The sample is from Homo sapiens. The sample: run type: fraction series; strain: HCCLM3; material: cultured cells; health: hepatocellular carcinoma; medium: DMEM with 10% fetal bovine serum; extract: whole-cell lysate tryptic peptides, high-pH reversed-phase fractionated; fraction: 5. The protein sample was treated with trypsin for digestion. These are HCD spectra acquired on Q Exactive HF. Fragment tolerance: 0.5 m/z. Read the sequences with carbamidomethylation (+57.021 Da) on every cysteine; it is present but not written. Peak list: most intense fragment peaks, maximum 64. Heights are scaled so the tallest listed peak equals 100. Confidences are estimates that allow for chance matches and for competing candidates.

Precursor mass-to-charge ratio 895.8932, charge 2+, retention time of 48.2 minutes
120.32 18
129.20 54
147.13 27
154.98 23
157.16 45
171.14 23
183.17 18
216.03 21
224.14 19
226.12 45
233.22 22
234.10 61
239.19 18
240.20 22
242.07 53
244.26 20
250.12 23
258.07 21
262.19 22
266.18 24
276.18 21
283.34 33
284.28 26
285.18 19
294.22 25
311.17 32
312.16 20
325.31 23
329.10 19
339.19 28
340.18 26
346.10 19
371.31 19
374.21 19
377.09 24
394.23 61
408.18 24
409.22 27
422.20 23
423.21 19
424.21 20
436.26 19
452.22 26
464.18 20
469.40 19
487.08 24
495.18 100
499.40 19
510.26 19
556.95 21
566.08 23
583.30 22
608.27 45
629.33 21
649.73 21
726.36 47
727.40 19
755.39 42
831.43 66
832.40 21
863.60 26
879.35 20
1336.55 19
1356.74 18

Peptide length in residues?
A total of 16 residues.

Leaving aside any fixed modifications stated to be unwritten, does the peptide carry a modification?
The answer is no.

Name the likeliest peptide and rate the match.
SGPSTNGCQFFITCSK
Probability: 99%

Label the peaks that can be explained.
y1 147.13; y2 234.10; y3 394.23; y4 495.18; y5 608.27; y6 755.39; b3 242.07; b4 329.10; y1-H2O 129.20; y3-NH3 377.09; b3-H2O 224.14; b4-H2O 311.17; b7-H2O 583.30

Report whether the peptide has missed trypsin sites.
Zero.

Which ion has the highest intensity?
m/z 495.18, ion y4, the last 4 residues (TCSK), charge 1+.